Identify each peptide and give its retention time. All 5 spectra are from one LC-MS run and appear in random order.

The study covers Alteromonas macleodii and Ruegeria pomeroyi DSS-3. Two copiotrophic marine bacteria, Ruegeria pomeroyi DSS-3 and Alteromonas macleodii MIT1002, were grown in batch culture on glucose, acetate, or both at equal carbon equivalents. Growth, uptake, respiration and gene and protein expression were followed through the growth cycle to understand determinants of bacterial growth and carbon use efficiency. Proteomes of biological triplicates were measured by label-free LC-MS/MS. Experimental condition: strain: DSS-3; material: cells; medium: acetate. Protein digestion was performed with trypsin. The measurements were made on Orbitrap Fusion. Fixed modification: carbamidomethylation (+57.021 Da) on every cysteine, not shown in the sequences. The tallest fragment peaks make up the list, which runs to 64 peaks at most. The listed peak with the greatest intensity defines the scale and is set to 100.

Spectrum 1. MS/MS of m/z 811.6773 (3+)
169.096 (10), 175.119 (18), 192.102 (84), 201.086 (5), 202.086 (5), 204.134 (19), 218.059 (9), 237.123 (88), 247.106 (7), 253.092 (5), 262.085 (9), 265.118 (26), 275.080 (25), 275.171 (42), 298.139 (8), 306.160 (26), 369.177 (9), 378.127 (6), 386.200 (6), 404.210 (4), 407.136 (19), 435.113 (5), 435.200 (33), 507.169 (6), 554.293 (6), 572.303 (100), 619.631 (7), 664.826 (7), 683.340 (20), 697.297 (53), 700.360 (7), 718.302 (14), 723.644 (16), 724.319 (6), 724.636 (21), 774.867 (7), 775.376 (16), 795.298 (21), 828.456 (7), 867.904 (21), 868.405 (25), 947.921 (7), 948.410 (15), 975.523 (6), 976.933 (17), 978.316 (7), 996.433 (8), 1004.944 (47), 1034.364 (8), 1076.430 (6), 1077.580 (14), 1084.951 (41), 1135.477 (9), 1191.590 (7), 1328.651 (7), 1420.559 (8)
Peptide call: YTCGGCGEGYHDTFKQPAEAGK
Posterior probability: 99%
Fragment ions:
169.096 10 int. PA
175.119 18 n/a
192.102 84 n/a
201.086 5 int. AE
202.086 5 n/a
204.134 19 y2
218.059 9 int. CG
237.123 88 a2
247.106 7 b2-H2O
253.092 5 int. HD
262.085 9 int. TC
265.118 26 b2
275.080 25 int. CGG
275.171 42 y3
298.139 8 int. PAE
306.160 26 n/a
369.177 9 int. PAEA
378.127 6 n/a
386.200 6 y4-H2O
404.210 4 y4
407.136 19 b3-H2O
435.113 5 int. CGGC
435.200 33 n/a
507.169 6 n/a
554.293 6 y6-H2O
572.303 100 y6
619.631 7 n/a
664.826 7 y12²⁺
683.340 20 y7-NH3
697.297 53 n/a
700.360 7 y7
718.302 14 n/a
723.644 16 y20³⁺
724.319 6 n/a
724.636 21 n/a
774.867 7 y14²⁺
775.376 16 n/a
795.298 21 n/a
828.456 7 y8
867.904 21 y16²⁺
868.405 25 y16²⁺ iso1
947.921 7 y17²⁺
948.410 15 n/a
975.523 6 y9
976.933 17 n/a
978.316 7 n/a
996.433 8 y19-NH3²⁺
1004.944 47 y19²⁺
1034.364 8 n/a
1076.430 6 y20-NH3²⁺
1077.580 14 n/a
1084.951 41 y20²⁺
1135.477 9 y21²⁺
1191.590 7 y11
1328.651 7 y12
1420.559 8 n/a
RT: 54.3 min

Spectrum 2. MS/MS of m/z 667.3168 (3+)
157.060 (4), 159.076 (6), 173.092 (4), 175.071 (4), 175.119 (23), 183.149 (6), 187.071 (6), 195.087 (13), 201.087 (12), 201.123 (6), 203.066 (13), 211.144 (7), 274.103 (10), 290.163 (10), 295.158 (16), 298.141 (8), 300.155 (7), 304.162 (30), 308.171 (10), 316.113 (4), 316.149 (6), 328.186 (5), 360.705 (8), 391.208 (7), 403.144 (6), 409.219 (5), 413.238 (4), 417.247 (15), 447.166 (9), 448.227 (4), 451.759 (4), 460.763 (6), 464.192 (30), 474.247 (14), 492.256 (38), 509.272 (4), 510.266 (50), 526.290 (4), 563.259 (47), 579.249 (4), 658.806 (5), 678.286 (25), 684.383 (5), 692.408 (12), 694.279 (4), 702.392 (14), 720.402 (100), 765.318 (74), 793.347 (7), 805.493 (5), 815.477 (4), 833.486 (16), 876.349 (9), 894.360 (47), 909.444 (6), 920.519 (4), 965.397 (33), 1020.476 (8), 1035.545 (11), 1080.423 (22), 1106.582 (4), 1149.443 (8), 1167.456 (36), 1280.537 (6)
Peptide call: HGLTTPLLSDAESDVCER
Posterior probability: 99%
Fragment ions:
157.060 4 n/a
159.076 6 int. DA-CO
173.092 4 int. AE-CO
175.071 4 int. SD-CO
175.119 23 y1
183.149 6 int. PL-CO
187.071 6 int. DA
195.087 13 b2
201.087 12 int. AE
201.123 6 int. LS
203.066 13 int. SD
211.144 7 int. PL
274.103 10 int. SDA
290.163 10 b3-H2O
295.158 16 b6-H2O²⁺
298.141 8 int. LSD-H2O
300.155 7 int. TTP
304.162 30 y2
308.171 10 b3
316.113 4 int. DAE
316.149 6 int. LSD
328.186 5 n/a
360.705 8 b7²⁺
391.208 7 b4-H2O
403.144 6 int. SDAE
409.219 5 b4
413.238 4 int. LTTP
417.247 15 b8²⁺
447.166 9 y3-NH3
448.227 4 n/a
451.759 4 b9-H2O²⁺
460.763 6 b9²⁺
464.192 30 y3
474.247 14 n/a
492.256 38 b5-H2O
509.272 4 b10-H2O²⁺
510.266 50 b5
526.290 4 n/a
563.259 47 y4
579.249 4 n/a
658.806 5 n/a
678.286 25 y5
684.383 5 n/a
692.408 12 a7
694.279 4 n/a
702.392 14 b7-H2O
720.402 100 b7
765.318 74 y6
793.347 7 n/a
805.493 5 a8
815.477 4 b8-H2O
833.486 16 b8
876.349 9 y7-H2O
894.360 47 y7
909.444 6 n/a
920.519 4 b9
965.397 33 y8
1020.476 8 n/a
1035.545 11 b10
1080.423 22 y9
1106.582 4 b11
1149.443 8 y10-H2O
1167.456 36 y10
1280.537 6 y11
RT: 91.3 min

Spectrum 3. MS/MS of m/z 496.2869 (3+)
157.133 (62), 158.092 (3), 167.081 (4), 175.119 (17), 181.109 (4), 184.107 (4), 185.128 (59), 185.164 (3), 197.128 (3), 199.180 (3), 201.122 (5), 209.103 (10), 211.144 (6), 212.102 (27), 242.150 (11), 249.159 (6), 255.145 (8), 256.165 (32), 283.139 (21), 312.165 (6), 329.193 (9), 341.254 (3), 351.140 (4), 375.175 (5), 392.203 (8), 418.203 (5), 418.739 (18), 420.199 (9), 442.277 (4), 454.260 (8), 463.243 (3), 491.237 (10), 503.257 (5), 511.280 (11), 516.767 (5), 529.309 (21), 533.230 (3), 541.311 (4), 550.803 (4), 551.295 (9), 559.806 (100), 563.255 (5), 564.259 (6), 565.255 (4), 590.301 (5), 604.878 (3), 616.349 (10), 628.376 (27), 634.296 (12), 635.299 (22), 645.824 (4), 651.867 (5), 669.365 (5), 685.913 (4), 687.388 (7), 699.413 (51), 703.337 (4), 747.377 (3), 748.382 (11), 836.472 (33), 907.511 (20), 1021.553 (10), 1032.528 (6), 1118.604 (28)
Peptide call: LAALPNAHAVSLGPR
Posterior probability: 99%
Fragment ions:
157.133 62 a2
158.092 3 y1-NH3
167.081 4 n/a
175.119 17 y1
181.109 4 int. AH-CO
184.107 4 int. PN-CO
185.128 59 b2
185.164 3 n/a
197.128 3 n/a
199.180 3 n/a
201.122 5 int. SL
209.103 10 int. AH
211.144 6 int. LP
212.102 27 int. PN
242.150 11 n/a
249.159 6 n/a
255.145 8 y2-NH3
256.165 32 b3
283.139 21 int. PNA
312.165 6 y3-NH3
329.193 9 y3
341.254 3 n/a
351.140 4 n/a
375.175 5 n/a
392.203 8 n/a
418.203 5 n/a
418.739 18 y8²⁺
420.199 9 int. PNAH
442.277 4 y4
454.260 8 y9²⁺
463.243 3 n/a
491.237 10 int. PNAHA
503.257 5 n/a
511.280 11 y10²⁺
516.767 5 n/a
529.309 21 y5
533.230 3 n/a
541.311 4 n/a
550.803 4 y11-H2O²⁺
551.295 9 y11-NH3²⁺
559.806 100 y11²⁺
563.255 5 n/a
564.259 6 n/a
565.255 4 n/a
590.301 5 int. PNAHAV
604.878 3 n/a
616.349 10 y12²⁺
628.376 27 y6
634.296 12 n/a
635.299 22 n/a
645.824 4 n/a
651.867 5 y13²⁺
669.365 5 n/a
685.913 4 n/a
687.388 7 y14²⁺
699.413 51 y7
703.337 4 n/a
747.377 3 n/a
748.382 11 n/a
836.472 33 y8
907.511 20 y9
1021.553 10 y10
1032.528 6 n/a
1118.604 28 y11
RT: 76.7 min

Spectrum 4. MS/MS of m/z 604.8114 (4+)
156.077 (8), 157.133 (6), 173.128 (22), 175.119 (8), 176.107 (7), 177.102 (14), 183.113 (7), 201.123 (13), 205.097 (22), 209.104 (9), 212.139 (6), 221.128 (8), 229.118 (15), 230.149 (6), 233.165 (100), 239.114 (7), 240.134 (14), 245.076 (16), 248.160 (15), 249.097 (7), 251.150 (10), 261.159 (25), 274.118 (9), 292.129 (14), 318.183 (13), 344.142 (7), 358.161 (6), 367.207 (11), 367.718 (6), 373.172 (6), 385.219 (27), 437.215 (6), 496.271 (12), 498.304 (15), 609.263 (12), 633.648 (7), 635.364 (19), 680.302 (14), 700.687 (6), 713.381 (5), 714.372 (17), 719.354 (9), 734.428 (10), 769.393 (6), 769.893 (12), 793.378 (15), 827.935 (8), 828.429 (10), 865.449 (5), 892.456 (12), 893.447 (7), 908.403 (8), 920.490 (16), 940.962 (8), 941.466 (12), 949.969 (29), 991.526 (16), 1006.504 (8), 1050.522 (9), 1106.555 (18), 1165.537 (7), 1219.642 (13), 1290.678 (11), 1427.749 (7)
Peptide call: IFGSIDEVQHALDAGEVHLHTK
Posterior probability: 99%
Fragment ions:
156.077 8 n/a
157.133 6 n/a
173.128 22 int. SI-CO
175.119 8 n/a
176.107 7 n/a
177.102 14 int. FG-CO
183.113 7 int. SI-H2O
201.123 13 int. SI
205.097 22 int. FG
209.104 9 int. HA
212.139 6 n/a
221.128 8 n/a
229.118 15 int. ID
230.149 6 y2-H2O
233.165 100 a2
239.114 7 int. HT
240.134 14 n/a
245.076 16 int. DE
248.160 15 y2
249.097 7 n/a
251.150 10 int. HL
261.159 25 b2
274.118 9 int. FGS-H2O
292.129 14 int. FGS
318.183 13 b3
344.142 7 int. DEV
358.161 6 int. IDE
367.207 11 y3-H2O
367.718 6 y6²⁺
373.172 6 int. GSID
385.219 27 y3
437.215 6 int. HALD
496.271 12 y9²⁺
498.304 15 y4
609.263 12 n/a
633.648 7 y17³⁺
635.364 19 y5
680.302 14 n/a
700.687 6 n/a
713.381 5 n/a
714.372 17 y13²⁺
719.354 9 y20³⁺
734.428 10 y6
769.393 6 y14-H2O²⁺
769.893 12 y14-NH3²⁺
793.378 15 n/a
827.935 8 y15²⁺
828.429 10 n/a
865.449 5 n/a
892.456 12 y16²⁺
893.447 7 n/a
908.403 8 n/a
920.490 16 y8
940.962 8 y17-H2O²⁺
941.466 12 y17-NH3²⁺
949.969 29 y17²⁺
991.526 16 y9
1006.504 8 y18²⁺
1050.522 9 n/a
1106.555 18 y10
1165.537 7 n/a
1219.642 13 y11
1290.678 11 y12
1427.749 7 y13
RT: 106.6 min

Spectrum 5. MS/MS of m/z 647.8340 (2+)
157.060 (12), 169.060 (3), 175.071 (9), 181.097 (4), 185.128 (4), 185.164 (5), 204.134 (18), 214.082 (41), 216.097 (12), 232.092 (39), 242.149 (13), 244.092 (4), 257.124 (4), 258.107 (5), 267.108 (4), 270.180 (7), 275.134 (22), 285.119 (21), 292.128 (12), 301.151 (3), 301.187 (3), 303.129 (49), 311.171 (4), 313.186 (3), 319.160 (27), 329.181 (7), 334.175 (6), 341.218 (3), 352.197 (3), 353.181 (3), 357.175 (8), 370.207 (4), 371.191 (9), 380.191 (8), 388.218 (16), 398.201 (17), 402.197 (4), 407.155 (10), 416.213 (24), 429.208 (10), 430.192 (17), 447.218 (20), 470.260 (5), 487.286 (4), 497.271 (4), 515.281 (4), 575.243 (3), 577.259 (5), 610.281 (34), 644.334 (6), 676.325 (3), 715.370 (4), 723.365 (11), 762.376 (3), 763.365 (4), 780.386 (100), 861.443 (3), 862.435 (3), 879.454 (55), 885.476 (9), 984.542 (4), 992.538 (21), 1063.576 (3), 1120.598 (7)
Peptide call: SSGALVGLYQDGK
Posterior probability: 99%
Fragment ions:
157.060 12 b2-H2O
169.060 3 n/a
175.071 9 b2
181.097 4 n/a
185.128 4 int. AL
185.164 5 n/a
204.134 18 y2
214.082 41 b3-H2O
216.097 12 int. SGA
232.092 39 b3
242.149 13 int. GAL
244.092 4 int. QD
257.124 4 n/a
258.107 5 n/a
267.108 4 n/a
270.180 7 int. LVG
275.134 22 a4
285.119 21 b4-H2O
292.128 12 int. YQ
301.151 3 y3-H2O
301.187 3 n/a
303.129 49 b4
311.171 4 n/a
313.186 3 n/a
319.160 27 y3
329.181 7 int. SGAL
334.175 6 int. GLY
341.218 3 int. GALV
352.197 3 n/a
353.181 3 y6-H2O²⁺
357.175 8 n/a
370.207 4 n/a
371.191 9 n/a
380.191 8 n/a
388.218 16 a5
398.201 17 b5-H2O
402.197 4 n/a
407.155 10 int. YQD
416.213 24 b5
429.208 10 y4-H2O
430.192 17 y4-NH3
447.218 20 y4
470.260 5 n/a
487.286 4 a6
497.271 4 b6-H2O
515.281 4 b6
575.243 3 n/a
577.259 5 n/a
610.281 34 y5
644.334 6 n/a
676.325 3 n/a
715.370 4 n/a
723.365 11 y6
762.376 3 y7-H2O
763.365 4 y7-NH3
780.386 100 y7
861.443 3 y8-H2O
862.435 3 y8-NH3
879.454 55 y8
885.476 9 n/a
984.542 4 n/a
992.538 21 y9
1063.576 3 y10
1120.598 7 y11
RT: 75.2 min